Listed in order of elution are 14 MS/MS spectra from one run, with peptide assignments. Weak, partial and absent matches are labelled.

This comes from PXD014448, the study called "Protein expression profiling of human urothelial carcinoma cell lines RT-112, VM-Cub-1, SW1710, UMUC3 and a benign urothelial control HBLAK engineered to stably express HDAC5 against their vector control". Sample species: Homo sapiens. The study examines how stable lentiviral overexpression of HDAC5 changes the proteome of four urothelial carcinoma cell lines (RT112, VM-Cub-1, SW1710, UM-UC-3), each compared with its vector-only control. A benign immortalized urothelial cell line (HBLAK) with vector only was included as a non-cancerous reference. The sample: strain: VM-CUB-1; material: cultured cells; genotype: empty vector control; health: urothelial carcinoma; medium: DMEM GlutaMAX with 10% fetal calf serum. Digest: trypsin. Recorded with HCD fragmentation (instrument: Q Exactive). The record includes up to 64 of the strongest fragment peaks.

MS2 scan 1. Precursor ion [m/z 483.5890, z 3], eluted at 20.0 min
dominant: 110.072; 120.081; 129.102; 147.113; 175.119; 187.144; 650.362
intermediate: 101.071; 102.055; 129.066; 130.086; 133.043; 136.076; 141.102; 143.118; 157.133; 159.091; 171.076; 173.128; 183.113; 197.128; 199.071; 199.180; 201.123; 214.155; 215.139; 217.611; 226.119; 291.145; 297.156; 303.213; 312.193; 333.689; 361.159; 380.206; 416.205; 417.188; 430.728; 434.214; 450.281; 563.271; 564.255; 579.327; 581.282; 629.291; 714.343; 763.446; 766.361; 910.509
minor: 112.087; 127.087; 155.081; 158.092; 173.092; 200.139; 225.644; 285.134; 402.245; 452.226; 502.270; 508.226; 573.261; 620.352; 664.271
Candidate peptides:
- KLAHAMM(ox)EAFRK	tentative
- KLAHAM(ox)MEAFRK	tentative
Labelled peaks under the best match:
102.06: imm(E)
110.07: imm(H)
112.09: imm(R-NH3)
120.08: imm(F)
129.10: y(1)-H2O
130.09: y(1)-NH3
147.11: y(1)
225.64: b(4)^2+
303.21: y(2)
450.28: b(4)
650.36: y(5)

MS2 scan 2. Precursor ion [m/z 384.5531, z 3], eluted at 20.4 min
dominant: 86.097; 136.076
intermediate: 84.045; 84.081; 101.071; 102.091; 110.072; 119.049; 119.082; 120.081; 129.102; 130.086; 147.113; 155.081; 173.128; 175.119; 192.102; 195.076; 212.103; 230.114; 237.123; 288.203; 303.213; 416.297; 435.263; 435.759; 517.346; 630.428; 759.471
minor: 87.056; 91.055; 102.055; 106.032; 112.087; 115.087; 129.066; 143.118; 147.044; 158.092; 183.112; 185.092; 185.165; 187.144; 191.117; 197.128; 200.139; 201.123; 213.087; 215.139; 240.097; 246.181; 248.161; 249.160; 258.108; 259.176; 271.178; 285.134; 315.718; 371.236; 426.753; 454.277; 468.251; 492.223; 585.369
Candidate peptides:
- YTQELTLKR	firm
Labelled peaks:
84.05: imm(E-H2O)
84.08: imm(K-NH3)
86.10: imm(L/I)
101.07: imm(Q)
102.06: imm(E)
112.09: imm(R-NH3)
136.08: imm(Y)
158.09: y(1)-NH3
175.12: y(1)
187.14: int. LT-CO
197.13: int. LT-H2O
200.14: y(3)-NH3^2+
212.10: int. TQ-H2O
215.14: int. LT
230.11: int. TQ
237.12: a(2)
240.10: int. QE-H2O
258.11: int. QE
259.18: y(4)^2+
303.21: y(2)
315.72: y(5)^2+
371.24: y(6)-H2O^2+
416.30: y(3)
435.26: y(7)-H2O^2+
435.76: y(7)-NH3^2+
517.35: y(4)
630.43: y(5)
759.47: y(6)

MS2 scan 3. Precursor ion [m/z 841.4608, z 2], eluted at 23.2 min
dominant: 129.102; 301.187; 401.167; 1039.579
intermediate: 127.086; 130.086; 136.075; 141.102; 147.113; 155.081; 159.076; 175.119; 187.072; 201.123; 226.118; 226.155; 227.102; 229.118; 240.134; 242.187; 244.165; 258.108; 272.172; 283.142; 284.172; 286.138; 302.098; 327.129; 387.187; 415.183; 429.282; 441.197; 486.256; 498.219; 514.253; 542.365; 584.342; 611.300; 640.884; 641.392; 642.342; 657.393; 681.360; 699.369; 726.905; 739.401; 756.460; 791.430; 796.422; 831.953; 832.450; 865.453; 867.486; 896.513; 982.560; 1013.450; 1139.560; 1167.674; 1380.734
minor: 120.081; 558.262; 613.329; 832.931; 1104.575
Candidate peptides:
- VEGDLKGPEVDIKGPK at M+1	good
Labelled peaks:
127.09: int. GP-CO
129.10: y(1)-H2O
130.09: y(1)-NH3
147.11: y(1)
155.08: int. GP
159.08: int. EG-CO
187.07: int. EG
201.12: a(2)
226.16: y(2)-H2O
227.10: int. PE
229.12: b(2)
242.19: int. LK
244.17: y(2)
286.14: b(3)
301.19: y(3)
302.10: int. EGD
401.17: b(4)
415.18: int. EGDL
429.28: y(4)
441.20: int. PEVD
486.26: a(5)
514.25: b(5)
542.37: y(5)
584.34: y(11)^2+
640.88: y(12)^2+
642.34: b(6)
657.39: y(6)
681.36: b(7)-H2O
699.37: b(7)
726.91: y(14)^2+
756.46: y(7)
791.43: y(15)^2+
796.42: b(8)
831.95: prec-H2O^2+
832.45: prec-NH3^2+
867.49: y(8)-H2O
982.56: y(9)
1039.58: y(10)
1139.56: b(11)
1167.67: y(11)
1380.73: b(13)

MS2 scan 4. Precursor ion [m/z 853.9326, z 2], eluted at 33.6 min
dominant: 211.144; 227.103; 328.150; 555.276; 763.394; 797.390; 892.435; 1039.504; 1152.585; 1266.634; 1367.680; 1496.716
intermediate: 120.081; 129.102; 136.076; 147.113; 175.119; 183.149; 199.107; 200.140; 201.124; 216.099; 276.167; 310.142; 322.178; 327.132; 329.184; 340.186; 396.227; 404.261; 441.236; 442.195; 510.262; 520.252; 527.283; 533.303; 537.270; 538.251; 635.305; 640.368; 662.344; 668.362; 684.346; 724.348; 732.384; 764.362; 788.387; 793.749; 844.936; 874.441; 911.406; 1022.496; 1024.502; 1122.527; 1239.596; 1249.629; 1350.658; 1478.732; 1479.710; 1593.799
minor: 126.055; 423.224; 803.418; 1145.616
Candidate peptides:
- LPETNLFETEETRK	firm
Labelled peaks:
120.08: imm(F)
129.10: y(1)-H2O
147.11: y(1)
183.15: a(2)
199.11: int. PE-CO
211.14: b(2)
216.10: int. TN
227.10: int. PE
310.14: int. PET-H2O
322.18: b(3)-H2O
328.15: int. PET
329.18: int. TNL
340.19: b(3)
404.26: y(3)
423.22: b(4)-H2O
441.24: b(4)
442.20: int. PETN
520.25: y(8)^2+
527.28: a(5)
533.30: y(4)
537.27: b(5)-H2O
538.25: b(5)-NH3
555.28: b(5)
640.37: a(6)
662.34: y(5)
668.36: b(6)
684.35: y(11)^2+
763.39: y(6)
788.39: y(13)-H2O^2+
797.39: y(13)^2+
844.94: prec-H2O^2+
892.44: y(7)
1039.50: y(8)
1152.59: y(9)
1266.63: y(10)
1350.66: y(11)-NH3
1367.68: y(11)
1479.71: y(12)-NH3
1496.72: y(12)

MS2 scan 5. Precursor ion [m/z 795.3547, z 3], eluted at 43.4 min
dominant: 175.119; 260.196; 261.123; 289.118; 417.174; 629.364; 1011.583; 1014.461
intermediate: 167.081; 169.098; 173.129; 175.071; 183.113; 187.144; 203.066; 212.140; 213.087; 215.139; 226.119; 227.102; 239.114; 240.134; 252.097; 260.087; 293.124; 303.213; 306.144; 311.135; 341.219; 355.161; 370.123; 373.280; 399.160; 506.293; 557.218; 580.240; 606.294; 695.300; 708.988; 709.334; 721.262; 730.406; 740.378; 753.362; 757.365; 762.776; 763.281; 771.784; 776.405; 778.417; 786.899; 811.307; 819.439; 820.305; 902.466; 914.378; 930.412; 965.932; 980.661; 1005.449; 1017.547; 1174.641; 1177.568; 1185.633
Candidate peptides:
- SDGPPAAC(cam)DAHQC(cam)DDAETILLK	good
Labelled peaks:
175.07: a(2)
187.14: y(3)^2+
203.07: b(2)
240.13: int. PAA
260.09: b(3)
260.20: y(2)
373.28: y(3)
708.99: y(19)^3+
757.37: y(13)^2+
930.41: y(16)^2+
965.93: y(17)^2+
1005.45: y(18)-H2O^2+
1014.46: y(18)^2+
1017.55: y(9)
1177.57: y(10)

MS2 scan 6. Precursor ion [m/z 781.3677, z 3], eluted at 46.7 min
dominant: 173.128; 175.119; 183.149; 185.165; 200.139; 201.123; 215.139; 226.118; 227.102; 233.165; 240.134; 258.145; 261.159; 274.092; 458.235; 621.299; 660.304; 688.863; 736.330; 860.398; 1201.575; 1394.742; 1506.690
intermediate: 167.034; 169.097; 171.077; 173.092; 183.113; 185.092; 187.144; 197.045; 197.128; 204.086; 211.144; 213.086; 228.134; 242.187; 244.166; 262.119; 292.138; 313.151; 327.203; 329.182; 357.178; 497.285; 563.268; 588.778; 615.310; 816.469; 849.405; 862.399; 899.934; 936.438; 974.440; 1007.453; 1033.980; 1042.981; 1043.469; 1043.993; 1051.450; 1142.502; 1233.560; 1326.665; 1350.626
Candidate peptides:
- ASVATDGPHPSGLTDSLDYPGER	good
Labelled peaks:
175.12: y(1)
240.13: b(3)-H2O
258.15: b(3)
292.14: int. GPH
329.18: b(4)
458.24: y(4)
621.30: y(5)
736.33: y(6)
849.41: y(7)
862.40: y(16)-NH3^2+
936.44: y(8)
1007.45: y(19)^2+
1033.98: y(20)-H2O^2+
1042.98: y(20)^2+
1051.45: y(9)
1506.69: y(14)

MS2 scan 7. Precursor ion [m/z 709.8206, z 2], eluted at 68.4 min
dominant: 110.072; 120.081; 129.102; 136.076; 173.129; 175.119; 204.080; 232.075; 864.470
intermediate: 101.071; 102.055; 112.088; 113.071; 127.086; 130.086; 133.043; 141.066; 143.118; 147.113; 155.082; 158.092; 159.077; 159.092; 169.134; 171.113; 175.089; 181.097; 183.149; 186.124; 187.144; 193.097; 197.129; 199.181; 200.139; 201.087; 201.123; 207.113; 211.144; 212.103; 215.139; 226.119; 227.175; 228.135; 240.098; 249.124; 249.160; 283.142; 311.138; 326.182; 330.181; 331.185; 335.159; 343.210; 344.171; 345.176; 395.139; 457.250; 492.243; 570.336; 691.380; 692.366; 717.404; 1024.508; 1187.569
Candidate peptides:
- C(cam)AYC(cam)FFLNPAR	firm
Labelled peaks:
112.09: imm(R-NH3)
120.08: imm(F)
133.04: a(1)
136.08: imm(Y)
158.09: y(1)-NH3
175.12: y(1)
200.14: int. LN-CO
204.08: a(2)
212.10: int. NP
228.14: int. LN
232.08: b(2)
283.14: int. NPA
326.18: y(3)-NH3
343.21: y(3)
395.14: b(3)
457.25: y(4)
570.34: y(5)
717.40: y(6)
864.47: y(7)
1024.51: y(8)
1187.57: y(9)

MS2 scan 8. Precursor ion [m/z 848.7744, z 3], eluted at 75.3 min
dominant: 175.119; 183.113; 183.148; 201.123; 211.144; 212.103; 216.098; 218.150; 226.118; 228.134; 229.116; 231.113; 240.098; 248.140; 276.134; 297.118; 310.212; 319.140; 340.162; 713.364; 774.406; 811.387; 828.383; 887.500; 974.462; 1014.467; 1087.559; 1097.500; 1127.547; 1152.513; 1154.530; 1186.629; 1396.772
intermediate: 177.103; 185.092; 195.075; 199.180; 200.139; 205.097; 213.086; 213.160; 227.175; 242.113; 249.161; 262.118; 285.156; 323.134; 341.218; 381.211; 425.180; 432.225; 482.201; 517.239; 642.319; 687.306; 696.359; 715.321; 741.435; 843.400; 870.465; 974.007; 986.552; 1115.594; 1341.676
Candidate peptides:
- GNFILSAGVDKTTIIWDAHTGEAK	good
Labelled peaks:
200.14: y(2)-H2O
201.12: y(2)-NH3
218.15: y(2)
319.14: b(3)
432.23: b(4)
642.32: y(6)
713.36: y(7)
828.38: y(8)
1014.47: y(9)
1127.55: y(10)
1341.68: y(12)

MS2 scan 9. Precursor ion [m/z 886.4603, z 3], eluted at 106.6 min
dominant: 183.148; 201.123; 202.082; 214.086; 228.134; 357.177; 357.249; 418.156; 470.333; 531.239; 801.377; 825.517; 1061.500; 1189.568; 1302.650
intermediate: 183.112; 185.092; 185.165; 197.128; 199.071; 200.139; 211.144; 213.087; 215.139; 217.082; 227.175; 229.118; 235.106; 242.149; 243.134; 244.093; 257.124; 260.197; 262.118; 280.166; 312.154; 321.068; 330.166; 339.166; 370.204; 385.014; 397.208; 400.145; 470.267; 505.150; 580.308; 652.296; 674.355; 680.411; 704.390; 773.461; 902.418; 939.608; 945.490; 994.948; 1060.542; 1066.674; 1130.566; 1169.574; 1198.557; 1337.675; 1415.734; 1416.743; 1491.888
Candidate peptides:
- SNSEIIC(cam)C(cam)TTPSLQQLNLQLPLK	good
Labelled peaks:
202.08: b(2)
260.20: y(2)
312.15: int. SEI-H2O
330.17: int. SEI
357.25: y(3)
400.15: b(4)-H2O
418.16: b(4)
470.33: y(4)
531.24: b(5)
825.52: y(7)
1491.89: y(13)

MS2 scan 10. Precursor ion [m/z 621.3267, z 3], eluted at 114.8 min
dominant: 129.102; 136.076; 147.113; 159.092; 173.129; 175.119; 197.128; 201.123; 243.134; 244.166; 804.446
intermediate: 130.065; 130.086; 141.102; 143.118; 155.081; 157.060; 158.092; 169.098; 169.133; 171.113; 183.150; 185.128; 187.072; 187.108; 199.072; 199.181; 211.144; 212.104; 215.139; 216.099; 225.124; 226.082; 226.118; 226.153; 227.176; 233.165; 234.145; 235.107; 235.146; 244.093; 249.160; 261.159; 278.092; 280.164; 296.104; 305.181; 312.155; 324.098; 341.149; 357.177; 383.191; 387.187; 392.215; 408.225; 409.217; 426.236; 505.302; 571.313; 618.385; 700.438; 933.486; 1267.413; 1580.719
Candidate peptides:
- ENPLSQFLEGEILSASK	firm
Labelled peaks:
129.10: y(1)-H2O
130.09: y(1)-NH3
147.11: y(1)
216.10: a(2)
226.08: b(2)-H2O
234.15: y(2)
244.09: b(2)
305.18: y(3)
341.15: b(3)
392.22: y(4)
505.30: y(5)
618.39: y(6)
804.45: y(8)
933.49: y(9)

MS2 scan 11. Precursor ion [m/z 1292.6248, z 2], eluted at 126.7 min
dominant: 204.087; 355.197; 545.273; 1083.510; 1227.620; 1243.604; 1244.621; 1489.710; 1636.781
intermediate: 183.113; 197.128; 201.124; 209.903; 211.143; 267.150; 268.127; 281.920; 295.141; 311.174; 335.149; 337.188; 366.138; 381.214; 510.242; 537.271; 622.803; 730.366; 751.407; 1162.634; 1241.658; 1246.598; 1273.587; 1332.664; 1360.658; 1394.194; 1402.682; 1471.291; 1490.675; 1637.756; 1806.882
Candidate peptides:
- FFEGPVTGIFSGYVNSMLQEYAK	good
Labelled peaks:
201.12: y(2)-NH3
267.15: a(2)
295.14: b(2)
355.20: int. GPVT
381.21: y(3)
751.41: y(6)
1083.51: y(9)
1402.68: b(13)
1489.71: y(13)
1636.78: y(14)
1806.88: y(16)

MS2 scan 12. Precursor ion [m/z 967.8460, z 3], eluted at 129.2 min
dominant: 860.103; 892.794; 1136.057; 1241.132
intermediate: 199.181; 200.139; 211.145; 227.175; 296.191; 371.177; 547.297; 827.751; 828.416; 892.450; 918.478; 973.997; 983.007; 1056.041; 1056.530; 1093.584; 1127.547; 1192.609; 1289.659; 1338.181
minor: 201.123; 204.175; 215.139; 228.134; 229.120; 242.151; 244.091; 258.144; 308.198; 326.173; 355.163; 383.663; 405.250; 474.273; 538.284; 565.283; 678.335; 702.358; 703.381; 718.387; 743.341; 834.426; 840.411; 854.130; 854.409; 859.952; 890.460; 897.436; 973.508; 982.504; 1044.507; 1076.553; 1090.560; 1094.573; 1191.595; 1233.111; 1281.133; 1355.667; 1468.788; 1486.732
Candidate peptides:
- LLPPPIC(cam)FQGPFVQVDELMEIFRR	good
Labelled peaks:
199.18: a(2)
200.14: int. VQ-CO
211.15: int. LP
227.18: b(2)
228.13: int. VQ
296.19: y(4)^2+
308.20: int. LPP
371.18: int. PIC(cam)
405.25: int. LPPP
474.27: int. FVQV
538.28: y(8)-H2O^2+
547.30: y(8)^2+
565.28: int. PPPIC(cam)
703.38: y(5)-NH3
834.43: y(6)-NH3
860.10: y(21)^3+
892.45: y(22)^3+
918.48: y(15)^2+
973.51: y(16)-H2O^2+
974.00: y(16)-NH3^2+
982.50: y(16)^2+
983.01: y(16)^2+ iso1
1056.04: y(17)^2+
1076.55: y(8)-NH3
1093.58: y(8)
1127.55: y(18)-NH3^2+
1136.06: y(18)^2+
1191.60: y(9)-NH3
1192.61: y(19)^2+
1241.13: y(20)^2+
1281.13: y(21)-NH3^2+
1289.66: y(21)^2+
1338.18: y(22)^2+

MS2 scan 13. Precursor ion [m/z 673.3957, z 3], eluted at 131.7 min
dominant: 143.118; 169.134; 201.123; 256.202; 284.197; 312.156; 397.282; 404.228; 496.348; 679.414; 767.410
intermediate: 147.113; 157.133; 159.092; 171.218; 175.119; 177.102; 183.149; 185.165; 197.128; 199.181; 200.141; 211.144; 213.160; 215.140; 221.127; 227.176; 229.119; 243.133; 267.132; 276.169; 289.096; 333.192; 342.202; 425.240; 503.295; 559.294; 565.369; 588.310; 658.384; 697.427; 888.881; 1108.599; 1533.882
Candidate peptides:
- TPKIVSGKVDILTYVAWK	good
Labelled peaks:
147.11: y(1)
159.09: imm(W)
333.19: y(2)
342.20: b(7)^2+
404.23: y(3)
503.30: y(4)
767.41: y(6)
1108.60: y(9)

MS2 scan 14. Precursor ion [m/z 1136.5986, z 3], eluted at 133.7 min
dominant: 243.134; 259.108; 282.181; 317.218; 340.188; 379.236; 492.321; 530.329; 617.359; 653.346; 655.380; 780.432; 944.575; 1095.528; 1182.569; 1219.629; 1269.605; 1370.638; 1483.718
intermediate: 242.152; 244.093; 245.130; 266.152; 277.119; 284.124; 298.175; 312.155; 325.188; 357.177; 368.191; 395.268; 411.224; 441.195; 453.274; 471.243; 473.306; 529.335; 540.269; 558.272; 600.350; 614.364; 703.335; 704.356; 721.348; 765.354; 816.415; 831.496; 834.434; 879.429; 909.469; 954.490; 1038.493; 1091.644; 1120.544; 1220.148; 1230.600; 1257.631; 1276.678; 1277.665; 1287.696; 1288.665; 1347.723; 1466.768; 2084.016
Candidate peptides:
- VIEESIYPPAILPLEIFITSSGEEYSGGVIGK	good
Labelled peaks:
282.18: int. PAI
317.22: y(3)
340.19: int. PLE
379.24: int. PPAI
471.24: b(4)
473.31: y(5)
492.32: int. PPAIL
530.33: y(6)
540.27: b(5)-H2O
558.27: b(5)
617.36: y(7)
653.35: b(6)-H2O
780.43: y(8)
816.42: b(7)-H2O
834.43: b(7)
909.47: y(9)
1038.49: y(10)
1095.53: y(11)
1182.57: y(12)
1269.61: y(13)
1287.70: y(25)^2+
1370.64: y(14)
1483.72: y(15)